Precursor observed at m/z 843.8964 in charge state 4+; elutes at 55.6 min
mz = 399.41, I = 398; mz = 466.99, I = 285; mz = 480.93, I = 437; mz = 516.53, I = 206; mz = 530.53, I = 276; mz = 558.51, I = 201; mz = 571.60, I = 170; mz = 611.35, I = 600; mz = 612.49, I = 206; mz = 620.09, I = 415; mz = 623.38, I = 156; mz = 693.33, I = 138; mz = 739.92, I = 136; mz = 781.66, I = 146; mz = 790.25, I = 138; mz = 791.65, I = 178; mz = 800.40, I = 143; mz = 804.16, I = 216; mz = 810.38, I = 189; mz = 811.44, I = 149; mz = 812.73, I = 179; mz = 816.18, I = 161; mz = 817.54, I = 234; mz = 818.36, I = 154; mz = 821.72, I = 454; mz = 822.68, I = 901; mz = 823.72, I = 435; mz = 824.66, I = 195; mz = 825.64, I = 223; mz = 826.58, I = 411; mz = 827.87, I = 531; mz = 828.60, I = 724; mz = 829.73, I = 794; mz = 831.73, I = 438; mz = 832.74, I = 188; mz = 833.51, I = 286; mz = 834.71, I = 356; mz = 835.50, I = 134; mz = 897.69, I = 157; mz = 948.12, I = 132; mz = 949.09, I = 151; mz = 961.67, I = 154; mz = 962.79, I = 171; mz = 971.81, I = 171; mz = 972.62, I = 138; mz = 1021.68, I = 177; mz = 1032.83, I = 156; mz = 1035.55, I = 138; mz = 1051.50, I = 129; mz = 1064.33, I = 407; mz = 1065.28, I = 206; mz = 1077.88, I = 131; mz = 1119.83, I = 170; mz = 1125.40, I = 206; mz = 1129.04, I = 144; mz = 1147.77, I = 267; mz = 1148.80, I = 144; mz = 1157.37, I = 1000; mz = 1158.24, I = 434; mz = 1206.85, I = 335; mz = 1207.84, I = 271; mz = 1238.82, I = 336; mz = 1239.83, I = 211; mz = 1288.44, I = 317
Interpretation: RAFVHWYVGEGM(+15.99)EEGEFSEAREDLAALEK isolated at M+1 (0.85)
Calculated mass: 3370.5565 Da; Bonds covered: 7 of 28; Protein's organism: Trypanosoma brucei; Residues the ladder does not order: R1-H5, G9-G11, M12-E13, E14-E16, F17-K29
Annotation: 739.92 = y13++; 897.69 = y16++; 1035.55 = y18++; 1157.37 = y21++; 1206.85 = y22++; 1288.44 = y23++; 611.35 = b5; 399.41 = b6++; 480.93 = b7++; 530.53 = b8++; 1064.33 = y19++ or b18++; 612.49 = b5 M+1

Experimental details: Sample species: Trypanosoma brucei brucei TREU927. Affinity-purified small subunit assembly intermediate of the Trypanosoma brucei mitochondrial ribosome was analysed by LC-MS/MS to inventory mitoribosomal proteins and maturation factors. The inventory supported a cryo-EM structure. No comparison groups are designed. Sample conditions: strain: TREU927; material: affinity-purified mitoribosomal small subunit assembly intermediate. Digested with trypsin. Tandem mass spectra were obtained on LTQ Orbitrap Elite. Fragments were measured at unit resolution, so match them within 0.5 m/z.